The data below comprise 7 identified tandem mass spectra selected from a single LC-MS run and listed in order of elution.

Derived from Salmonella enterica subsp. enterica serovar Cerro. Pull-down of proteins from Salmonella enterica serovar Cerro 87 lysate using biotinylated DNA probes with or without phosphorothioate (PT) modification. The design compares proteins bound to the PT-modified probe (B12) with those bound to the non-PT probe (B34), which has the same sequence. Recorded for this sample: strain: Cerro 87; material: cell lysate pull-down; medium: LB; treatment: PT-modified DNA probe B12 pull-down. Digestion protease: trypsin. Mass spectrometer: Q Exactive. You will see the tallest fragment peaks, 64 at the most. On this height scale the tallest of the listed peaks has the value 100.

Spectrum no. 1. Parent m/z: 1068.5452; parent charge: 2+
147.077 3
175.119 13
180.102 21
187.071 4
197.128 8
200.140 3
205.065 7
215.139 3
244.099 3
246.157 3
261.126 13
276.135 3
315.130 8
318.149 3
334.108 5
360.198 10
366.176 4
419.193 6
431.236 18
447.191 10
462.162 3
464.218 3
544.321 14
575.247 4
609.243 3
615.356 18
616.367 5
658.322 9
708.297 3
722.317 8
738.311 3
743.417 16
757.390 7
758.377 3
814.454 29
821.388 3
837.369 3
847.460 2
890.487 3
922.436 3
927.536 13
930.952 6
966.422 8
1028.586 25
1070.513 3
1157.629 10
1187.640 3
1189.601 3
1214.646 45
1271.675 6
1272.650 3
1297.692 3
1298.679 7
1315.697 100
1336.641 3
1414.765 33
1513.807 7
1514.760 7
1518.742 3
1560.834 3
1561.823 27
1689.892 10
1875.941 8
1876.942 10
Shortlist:
1) LM(+15.99)GEQFVTGETIAQALANAR - almost certain
Precursor error: +3.6 ppm
Explained intensity: 82%
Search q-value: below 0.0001
Measured neutral mass: 2135.076 Da
Order taken from the database: L1-M2
Annotated peaks:
147.077 3 unassigned
175.119 13 y1
180.102 21 unassigned
187.071 4 internal GE
197.128 8 b2-CH4SO
200.140 3 unassigned
205.065 7 internal M(+15.99)G
215.139 3 internal TI
244.099 3 unassigned
246.157 3 y2
261.126 13 b2
276.135 3 internal QF
315.130 8 internal GEQ
318.149 3 b3
334.108 5 internal M(+15.99)GE
360.198 10 y3
366.176 4 unassigned
419.193 6 a4
431.236 18 y4
447.191 10 b4
462.162 3 internal M(+15.99)GEQ
464.218 3 unassigned
544.321 14 y5
575.247 4 b5
609.243 3 unassigned
615.356 18 y6
616.367 5 unassigned
658.322 9 b6-CH4SO
708.297 3 unassigned
722.317 8 b6
738.311 3 unassigned
743.417 16 y7
757.390 7 b7-CH4SO
758.377 3 unassigned
814.454 29 y8
821.388 3 b7
837.369 3 unassigned
847.460 2 unassigned
890.487 3 unassigned
922.436 3 b8
927.536 13 y9
930.952 6 unassigned
966.422 8 unassigned
1028.586 25 y10
1070.513 3 unassigned
1157.629 10 y11
1187.640 3 unassigned
1189.601 3 unassigned
1214.646 45 y12
1271.675 6 unassigned
1272.650 3 unassigned
1297.692 3 y13-H2O
1298.679 7 y13-NH3
1315.697 100 y13
1336.641 3 unassigned
1414.765 33 y14
1513.807 7 unassigned
1514.760 7 unassigned
1518.742 3 unassigned
1560.834 3 unassigned
1561.823 27 y15
1689.892 10 y16
1875.941 8 y18
1876.942 10 y18+i

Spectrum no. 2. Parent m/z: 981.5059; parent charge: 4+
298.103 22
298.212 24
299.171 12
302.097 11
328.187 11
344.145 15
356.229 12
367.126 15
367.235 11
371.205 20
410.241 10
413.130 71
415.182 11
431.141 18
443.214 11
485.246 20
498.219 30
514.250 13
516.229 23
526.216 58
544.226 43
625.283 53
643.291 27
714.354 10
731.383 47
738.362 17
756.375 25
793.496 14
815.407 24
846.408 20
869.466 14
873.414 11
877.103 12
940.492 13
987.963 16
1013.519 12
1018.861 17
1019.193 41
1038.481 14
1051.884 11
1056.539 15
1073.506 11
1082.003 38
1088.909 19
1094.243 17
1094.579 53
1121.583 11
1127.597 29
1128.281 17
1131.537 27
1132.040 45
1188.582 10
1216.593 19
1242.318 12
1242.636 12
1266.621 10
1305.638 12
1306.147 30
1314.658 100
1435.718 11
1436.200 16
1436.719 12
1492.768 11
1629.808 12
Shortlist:
1) EADDLVLIALNKPVGIVSTTEDGERDNIVDFVNHSK - almost certain
Precursor error: -0.4 ppm
Explained intensity: 80%
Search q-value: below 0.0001
Measured neutral mass: 3921.994 Da
Order taken from the database: E1-D4, N11-K12, P13-V14, G15-I16, E21-D22, G23-V29, F31-V32, H34-K36
Annotated peaks:
298.103 22 b3-H2O
298.212 24 internal LIA
299.171 12 internal ALN
302.097 11 internal ADD
328.187 11 internal DLV
344.145 15 internal DDL
356.229 12 internal LNK
367.126 15 unassigned
367.235 11 internal PVGI
371.205 20 y3
410.241 10 unassigned
413.130 71 b4-H2O
415.182 11 internal ADDL
431.141 18 b4
443.214 11 internal DDLV
485.246 20 y4
498.219 30 unassigned
514.250 13 unassigned
516.229 23 a5
526.216 58 b5-H2O
544.226 43 b5
625.283 53 y16³⁺
643.291 27 b6
714.354 10 y6-NH3
731.383 47 y6
738.362 17 b7-H2O
756.375 25 b7
793.496 14 unassigned
815.407 24 y14²⁺
846.408 20 y7
869.466 14 b8
873.414 11 unassigned
877.103 12 unassigned
940.492 13 b9
987.963 16 y17²⁺
1013.519 12 unassigned
1018.861 17 y28³⁺
1019.193 41 y28³⁺+i
1038.481 14 y18²⁺
1051.884 11 unassigned
1056.539 15 y29³⁺
1073.506 11 y19-NH3²⁺
1082.003 38 y19²⁺
1088.909 19 unassigned
1094.243 17 y30³⁺
1094.579 53 y30³⁺+i
1121.583 11 unassigned
1127.597 29 unassigned
1128.281 17 unassigned
1131.537 27 y20²⁺
1132.040 45 y20²⁺+i
1188.582 10 unassigned
1216.593 19 y22²⁺
1242.318 12 unassigned
1242.636 12 unassigned
1266.621 10 unassigned
1305.638 12 y24-H2O²⁺
1306.147 30 y24-NH3²⁺
1314.658 100 y24²⁺
1435.718 11 y26²⁺
1436.200 16 unassigned
1436.719 12 unassigned
1492.768 11 unassigned
1629.808 12 y14

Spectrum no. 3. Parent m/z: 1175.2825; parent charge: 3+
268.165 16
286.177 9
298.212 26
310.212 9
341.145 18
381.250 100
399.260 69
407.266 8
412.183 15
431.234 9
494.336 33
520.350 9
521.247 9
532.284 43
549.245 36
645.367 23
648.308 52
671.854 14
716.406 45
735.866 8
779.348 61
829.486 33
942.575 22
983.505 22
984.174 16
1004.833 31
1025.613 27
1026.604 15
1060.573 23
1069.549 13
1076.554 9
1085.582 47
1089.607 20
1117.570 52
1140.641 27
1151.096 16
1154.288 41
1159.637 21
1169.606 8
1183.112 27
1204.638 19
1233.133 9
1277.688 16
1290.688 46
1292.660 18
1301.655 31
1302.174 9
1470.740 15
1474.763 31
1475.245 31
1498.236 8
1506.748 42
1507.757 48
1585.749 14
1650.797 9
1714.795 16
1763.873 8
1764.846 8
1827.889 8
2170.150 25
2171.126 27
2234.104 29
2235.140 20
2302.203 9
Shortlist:
1) ALITLPENAHVMPPLVIEDEHDM(+15.99)LLAITQAGR - almost certain
Precursor error: +1.2 ppm
Explained intensity: 70%
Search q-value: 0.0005
From protein: DNA topoisomerase 4 subunit A (parC, A0A2T9QBA7)
Location: 620-651
Measured neutral mass: 3522.826 Da
Order taken from the database: A1-I3, P6-H10, P13-V16, E20-H21, Q29-R32
Annotated peaks:
268.165 16 internal AIT-H2O
286.177 9 internal AIT
298.212 26 b3
310.212 9 internal PLV
341.145 18 internal PEN
381.250 100 b4-H2O
399.260 69 b4
407.266 8 internal PPLV
412.183 15 internal PENA
431.234 9 y4
494.336 33 b5-H2O
520.350 9 internal PPLVI
521.247 9 unassigned
532.284 43 y5
549.245 36 internal PENAH
645.367 23 y6
648.308 52 internal PENAHV
671.854 14 unassigned
716.406 45 y7
735.866 8 y13²⁺
779.348 61 unassigned
829.486 33 y8
942.575 22 y9
983.505 22 unassigned
984.174 16 unassigned
1004.833 31 unassigned
1025.613 27 y10-CH4SO
1026.604 15 unassigned
1060.573 23 b10
1069.549 13 unassigned
1076.554 9 unassigned
1085.582 47 y20-CH4SO²⁺
1089.607 20 y10
1117.570 52 y20²⁺
1140.641 27 y11-CH4SO
1151.096 16 y21-CH4SO²⁺
1154.288 41 unassigned
1159.637 21 b11
1169.606 8 p-NH3³⁺
1183.112 27 y21²⁺
1204.638 19 y11
1233.133 9 unassigned
1277.688 16 y12-CH4SO
1290.688 46 b12
1292.660 18 y23-NH3²⁺
1301.655 31 unassigned
1302.174 9 unassigned
1470.740 15 y13
1474.763 31 unassigned
1475.245 31 unassigned
1498.236 8 y27-NH3²⁺
1506.748 42 y27²⁺
1507.757 48 unassigned
1585.749 14 y14
1650.797 9 y15-CH4SO
1714.795 16 y15
1763.873 8 unassigned
1764.846 8 unassigned
1827.889 8 y16
2170.150 25 y20-CH4SO
2171.126 27 unassigned
2234.104 29 unassigned
2235.140 20 unassigned
2302.203 9 b21-H2O

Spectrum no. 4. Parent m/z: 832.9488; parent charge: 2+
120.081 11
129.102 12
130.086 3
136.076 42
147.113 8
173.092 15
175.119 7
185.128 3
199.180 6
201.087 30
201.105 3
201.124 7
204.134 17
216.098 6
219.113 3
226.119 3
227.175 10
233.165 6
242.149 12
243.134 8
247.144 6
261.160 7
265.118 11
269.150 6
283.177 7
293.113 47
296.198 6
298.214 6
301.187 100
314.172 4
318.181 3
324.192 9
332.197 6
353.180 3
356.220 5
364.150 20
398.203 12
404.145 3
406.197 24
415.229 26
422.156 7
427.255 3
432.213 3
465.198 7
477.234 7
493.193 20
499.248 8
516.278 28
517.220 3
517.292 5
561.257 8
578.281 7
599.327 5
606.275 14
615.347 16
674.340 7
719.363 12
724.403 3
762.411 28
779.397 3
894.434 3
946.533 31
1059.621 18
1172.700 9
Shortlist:
1) AEYELLLAFVTNPGK - almost certain
Precursor error: +0.6 ppm
Explained intensity: 85%
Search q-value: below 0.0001
Measured neutral mass: 1663.883 Da
Order taken from the database: A1-E2, L7-A8
Annotated peaks:
120.081 11 Imm-F
129.102 12 y1-H2O
130.086 3 y1-NH3
136.076 42 Imm-Y
147.113 8 y1
173.092 15 a2
175.119 7 unassigned
185.128 3 internal LA
199.180 6 internal LL-CO
201.087 30 b2
201.105 3 unassigned
201.124 7 internal VT
204.134 17 y2
216.098 6 internal TN
219.113 3 internal AF
226.119 3 unassigned
227.175 10 internal LL
233.165 6 unassigned
242.149 12 unassigned
243.134 8 internal EL
247.144 6 internal FV
261.160 7 unassigned
265.118 11 internal EY-CO
269.150 6 unassigned
283.177 7 y3-H2O
293.113 47 internal EY
296.198 6 unassigned
298.214 6 internal LLA
301.187 100 y3
314.172 4 unassigned
318.181 3 internal AFV
324.192 9 unassigned
332.197 6 internal LAF
353.180 3 unassigned
356.220 5 internal ELL
364.150 20 b3
398.203 12 y4-NH3
404.145 3 internal EYE-H2O
406.197 24 internal YEL
415.229 26 y4
422.156 7 internal EYE
427.255 3 unassigned
432.213 3 unassigned
465.198 7 a4
477.234 7 unassigned
493.193 20 b4
499.248 8 y5-NH3
516.278 28 y5
517.220 3 unassigned
517.292 5 unassigned
561.257 8 unassigned
578.281 7 a5
599.327 5 unassigned
606.275 14 b5
615.347 16 y6
674.340 7 unassigned
719.363 12 b6
724.403 3 unassigned
762.411 28 y7
779.397 3 unassigned
894.434 3 unassigned
946.533 31 y9
1059.621 18 y10
1172.700 9 y11

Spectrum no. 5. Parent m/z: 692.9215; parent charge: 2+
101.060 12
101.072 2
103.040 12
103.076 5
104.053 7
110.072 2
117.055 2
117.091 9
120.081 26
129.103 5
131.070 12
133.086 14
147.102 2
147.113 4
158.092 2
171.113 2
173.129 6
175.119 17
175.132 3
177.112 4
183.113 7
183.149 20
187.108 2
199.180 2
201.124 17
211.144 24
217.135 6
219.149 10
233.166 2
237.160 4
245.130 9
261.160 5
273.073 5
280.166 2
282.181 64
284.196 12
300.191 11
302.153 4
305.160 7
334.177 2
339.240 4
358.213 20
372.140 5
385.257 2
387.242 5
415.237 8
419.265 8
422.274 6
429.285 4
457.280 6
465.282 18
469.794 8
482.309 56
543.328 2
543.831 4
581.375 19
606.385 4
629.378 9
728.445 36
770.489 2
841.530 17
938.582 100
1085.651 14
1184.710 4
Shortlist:
1) LSVFPLFVPPLR - almost certain
Precursor error: +0.4 ppm
Explained intensity: 72%
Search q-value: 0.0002
Measured neutral mass: 1383.828 Da
Order taken from the database: L1-S2, P10-L11
Annotated peaks:
101.060 12 unassigned
101.072 2 unassigned
103.040 12 unassigned
103.076 5 unassigned
104.053 7 unassigned
110.072 2 unassigned
117.055 2 unassigned
117.091 9 unassigned
120.081 26 Imm-F
129.103 5 unassigned
131.070 12 unassigned
133.086 14 unassigned
147.102 2 unassigned
147.113 4 unassigned
158.092 2 y1-NH3
171.113 2 unassigned
173.129 6 a2
175.119 17 y1
175.132 3 unassigned
177.112 4 unassigned
183.113 7 b2-H2O
183.149 20 internal PL-CO
187.108 2 internal SV
199.180 2 unassigned
201.124 17 b2
211.144 24 internal PL
217.135 6 internal FP-CO
219.149 10 unassigned
233.166 2 internal LF-CO
237.160 4 unassigned
245.130 9 internal FP
261.160 5 internal LF
273.073 5 unassigned
280.166 2 unassigned
282.181 64 b3-H2O
284.196 12 unassigned
300.191 11 b3
302.153 4 unassigned
305.160 7 unassigned
334.177 2 internal SVF
339.240 4 unassigned
358.213 20 internal FPL
372.140 5 unassigned
385.257 2 y3
387.242 5 unassigned
415.237 8 unassigned
419.265 8 unassigned
422.274 6 unassigned
429.285 4 unassigned
457.280 6 internal VFPL
465.282 18 y4-NH3
469.794 8 y8²⁺
482.309 56 y4
543.328 2 y9²⁺
543.831 4 unassigned
581.375 19 y5
606.385 4 unassigned
629.378 9 unassigned
728.445 36 y6
770.489 2 unassigned
841.530 17 y7
938.582 100 y8
1085.651 14 y9
1184.710 4 y10

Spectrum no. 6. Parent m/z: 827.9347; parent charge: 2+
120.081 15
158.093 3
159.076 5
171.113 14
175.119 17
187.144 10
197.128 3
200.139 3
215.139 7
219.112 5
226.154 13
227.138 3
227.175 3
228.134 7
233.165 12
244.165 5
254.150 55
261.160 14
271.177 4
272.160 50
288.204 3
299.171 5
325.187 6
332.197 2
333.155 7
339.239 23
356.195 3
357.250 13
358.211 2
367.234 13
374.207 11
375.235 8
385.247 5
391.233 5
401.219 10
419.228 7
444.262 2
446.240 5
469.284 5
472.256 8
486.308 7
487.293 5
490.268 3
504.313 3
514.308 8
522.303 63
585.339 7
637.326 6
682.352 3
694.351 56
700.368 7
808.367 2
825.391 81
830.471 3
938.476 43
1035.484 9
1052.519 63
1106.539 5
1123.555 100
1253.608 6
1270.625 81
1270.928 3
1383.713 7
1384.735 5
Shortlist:
1) LGTLFANLMGDFSLR - almost certain
Precursor error: -0.0 ppm
Explained intensity: 87%
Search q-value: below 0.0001
From protein: DNA phosphorothioation protein DptG (dptG, E2D682)
Location: 114-128
Measured neutral mass: 1653.855 Da
Order taken from the database: L1-G2
Annotated peaks:
120.081 15 Imm-F
158.093 3 y1-NH3
159.076 5 internal GT
171.113 14 b2
175.119 17 y1
187.144 10 internal TL-CO
197.128 3 internal TL-H2O
200.139 3 internal NL-CO
215.139 7 internal TL
219.112 5 internal FA
226.154 13 unassigned
227.138 3 unassigned
227.175 3 unassigned
228.134 7 internal NL
233.165 12 internal LF-CO
244.165 5 a3
254.150 55 b3-H2O
261.160 14 internal LF
271.177 4 y2-NH3
272.160 50 b3
288.204 3 y2
299.171 5 internal ANL
325.187 6 unassigned
332.197 2 internal LFA
333.155 7 internal FAN
339.239 23 unassigned
356.195 3 unassigned
357.250 13 a4
358.211 2 y3-NH3
367.234 13 b4-H2O
374.207 11 unassigned
375.235 8 y3
385.247 5 b4
391.233 5 unassigned
401.219 10 unassigned
419.228 7 internal GTLF
444.262 2 unassigned
446.240 5 internal LFAN
469.284 5 unassigned
472.256 8 unassigned
486.308 7 unassigned
487.293 5 unassigned
490.268 3 unassigned
504.313 3 unassigned
514.308 8 unassigned
522.303 63 y4
585.339 7 b6-H2O
637.326 6 y5
682.352 3 unassigned
694.351 56 y6
700.368 7 b7-NH3
808.367 2 y7-NH3
825.391 81 y7
830.471 3 b8
938.476 43 y8
1035.484 9 y9-NH3
1052.519 63 y9
1106.539 5 y10-NH3
1123.555 100 y10
1253.608 6 y11-NH3
1270.625 81 y11
1270.928 3 unassigned
1383.713 7 y12
1384.735 5 unassigned

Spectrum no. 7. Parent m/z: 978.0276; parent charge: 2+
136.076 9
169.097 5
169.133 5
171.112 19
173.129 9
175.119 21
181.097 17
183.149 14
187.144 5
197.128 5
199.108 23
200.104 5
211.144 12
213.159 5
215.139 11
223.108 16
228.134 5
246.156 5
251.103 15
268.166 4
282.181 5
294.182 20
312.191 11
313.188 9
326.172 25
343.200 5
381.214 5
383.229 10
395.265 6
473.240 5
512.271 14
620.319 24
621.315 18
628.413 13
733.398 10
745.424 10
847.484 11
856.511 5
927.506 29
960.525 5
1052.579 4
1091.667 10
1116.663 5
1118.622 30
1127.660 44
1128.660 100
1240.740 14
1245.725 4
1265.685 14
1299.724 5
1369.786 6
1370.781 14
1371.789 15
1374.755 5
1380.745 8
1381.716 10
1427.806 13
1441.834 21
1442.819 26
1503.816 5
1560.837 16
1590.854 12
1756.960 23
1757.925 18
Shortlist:
1) TPPVGEEEFLLDLLINR - almost certain
Precursor error: -0.3 ppm
Explained intensity: 24%
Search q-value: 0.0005
Measured neutral mass: 1954.041 Da
Order taken from the database: P3-V4, F9-L10, L11-D12, L13-N16
Annotated peaks:
136.076 9 unassigned
169.097 5 unassigned
169.133 5 unassigned
171.112 19 a2
173.129 9 unassigned
175.119 21 y1
181.097 17 b2-H2O
183.149 14 unassigned
187.144 5 unassigned
197.128 5 unassigned
199.108 23 b2
200.104 5 unassigned
211.144 12 unassigned
213.159 5 unassigned
215.139 11 unassigned
223.108 16 unassigned
228.134 5 unassigned
246.156 5 unassigned
251.103 15 unassigned
268.166 4 a3
282.181 5 unassigned
294.182 20 internal PPV
312.191 11 unassigned
313.188 9 unassigned
326.172 25 unassigned
343.200 5 unassigned
381.214 5 unassigned
383.229 10 unassigned
395.265 6 unassigned
473.240 5 unassigned
512.271 14 unassigned
620.319 24 unassigned
621.315 18 unassigned
628.413 13 y5
733.398 10 unassigned
745.424 10 unassigned
847.484 11 unassigned
856.511 5 y7
927.506 29 y16²⁺
960.525 5 unassigned
1052.579 4 unassigned
1091.667 10 unassigned
1116.663 5 y9
1118.622 30 unassigned
1127.660 44 unassigned
1128.660 100 unassigned
1240.740 14 unassigned
1245.725 4 y10
1265.685 14 unassigned
1299.724 5 unassigned
1369.786 6 unassigned
1370.781 14 unassigned
1371.789 15 unassigned
1374.755 5 y11
1380.745 8 unassigned
1381.716 10 unassigned
1427.806 13 unassigned
1441.834 21 unassigned
1442.819 26 unassigned
1503.816 5 y12
1560.837 16 y13
1590.854 12 unassigned
1756.960 23 y15
1757.925 18 unassigned